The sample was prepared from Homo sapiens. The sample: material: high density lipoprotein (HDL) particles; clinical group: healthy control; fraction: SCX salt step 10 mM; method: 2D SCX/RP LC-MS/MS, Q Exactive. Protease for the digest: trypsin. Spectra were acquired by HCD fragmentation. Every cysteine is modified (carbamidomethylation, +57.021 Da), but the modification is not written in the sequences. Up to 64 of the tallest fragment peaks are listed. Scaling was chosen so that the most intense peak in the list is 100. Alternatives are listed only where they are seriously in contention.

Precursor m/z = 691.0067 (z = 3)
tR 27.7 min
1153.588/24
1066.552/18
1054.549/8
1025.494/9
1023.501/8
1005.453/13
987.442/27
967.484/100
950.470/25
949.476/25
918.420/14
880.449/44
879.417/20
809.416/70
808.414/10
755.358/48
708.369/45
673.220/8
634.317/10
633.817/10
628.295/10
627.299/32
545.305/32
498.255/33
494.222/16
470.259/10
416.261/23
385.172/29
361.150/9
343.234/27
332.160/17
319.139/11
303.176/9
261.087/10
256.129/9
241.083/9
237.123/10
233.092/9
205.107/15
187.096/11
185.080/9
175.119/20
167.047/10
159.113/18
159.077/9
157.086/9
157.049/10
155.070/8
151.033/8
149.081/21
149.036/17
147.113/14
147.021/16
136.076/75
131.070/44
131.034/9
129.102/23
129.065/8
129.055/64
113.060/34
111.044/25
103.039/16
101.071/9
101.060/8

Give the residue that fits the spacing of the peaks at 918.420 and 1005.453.
A residue mass of 87.032, that of serine (S), matches the observed gap of 87.033.

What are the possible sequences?
PTGEIEQYSVSATYELQR
Assignment confidence: confident

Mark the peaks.
175.119 -> y1 | 303.176 -> y2 | 416.261 -> y3 | 545.305 -> y4 | 708.369 -> y5 | 809.416 -> y6 | 880.449 -> y7 | 967.484 -> y8 | 1066.552 -> y9 | 1153.588 -> y10 | 256.129 -> b3 | 385.172 -> b4 | 498.255 -> b5 | 627.299 -> b6 | 755.358 -> b7 | 918.420 -> b8 | 1005.453 -> b9 | 949.476 -> y8-H2O | 987.442 -> b9-H2O | 470.259 -> a5 | 159.077 -> int(TG) | 101.071 -> imm(Q) | 136.076 -> imm(Y)

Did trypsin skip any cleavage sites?
Count: 0.

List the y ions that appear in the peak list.
y1, y2, y3, y4, y5, y6, y7, y8, y9 and y10.

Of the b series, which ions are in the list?
b3, b4, b5, b6, b7, b8 and b9.